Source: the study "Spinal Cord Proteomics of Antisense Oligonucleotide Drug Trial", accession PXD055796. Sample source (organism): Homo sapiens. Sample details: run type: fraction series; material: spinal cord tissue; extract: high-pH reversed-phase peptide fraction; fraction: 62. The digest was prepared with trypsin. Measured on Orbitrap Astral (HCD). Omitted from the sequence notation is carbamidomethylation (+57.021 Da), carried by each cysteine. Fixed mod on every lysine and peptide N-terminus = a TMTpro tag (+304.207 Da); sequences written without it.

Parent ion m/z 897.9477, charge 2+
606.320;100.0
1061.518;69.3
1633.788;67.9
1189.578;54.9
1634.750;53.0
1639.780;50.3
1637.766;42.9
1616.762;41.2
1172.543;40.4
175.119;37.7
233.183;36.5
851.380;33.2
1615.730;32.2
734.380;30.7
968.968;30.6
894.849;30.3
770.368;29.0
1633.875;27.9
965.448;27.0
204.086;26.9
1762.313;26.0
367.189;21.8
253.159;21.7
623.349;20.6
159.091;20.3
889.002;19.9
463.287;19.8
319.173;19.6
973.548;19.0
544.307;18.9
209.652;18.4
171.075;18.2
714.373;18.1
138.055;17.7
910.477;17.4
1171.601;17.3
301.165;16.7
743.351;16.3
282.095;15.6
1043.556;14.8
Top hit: WDQPISSTQESGR
How sure: 90%
Alternatives: -
Elemental formula: C70[13C]7H120N20[15N]2O27 | Explained intensity: 34% | Bond coverage: 5 of 12 | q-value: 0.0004 | Precursor neutral mass: 1793.881 Da
Peaks accounted for:
606.320;100.0 b2
1061.518;69.3 y10
1633.788;67.9 unknown
1189.578;54.9 y11
1634.750;53.0 unknown
1639.780;50.3 unknown
1637.766;42.9 unknown
1616.762;41.2 unknown
1172.543;40.4 y11-17
175.119;37.7 y1
233.183;36.5 unknown
851.380;33.2 y8
1615.730;32.2 unknown
734.380;30.7 b3
968.968;30.6 unknown
894.849;30.3 unknown
770.368;29.0 unknown
1633.875;27.9 unknown
965.448;27.0 unknown
204.086;26.9 unknown
1762.313;26.0 unknown
367.189;21.8 unknown
253.159;21.7 unknown
623.349;20.6 unknown
159.091;20.3 imm. W
889.002;19.9 unknown
463.287;19.8 unknown
319.173;19.6 y3
973.548;19.0 unknown
544.307;18.9 unknown
209.652;18.4 unknown
171.075;18.2 unknown
714.373;18.1 unknown
138.055;17.7 unknown
910.477;17.4 unknown
1171.601;17.3 unknown
301.165;16.7 y3-18
743.351;16.3 unknown
282.095;15.6 unknown
1043.556;14.8 unknown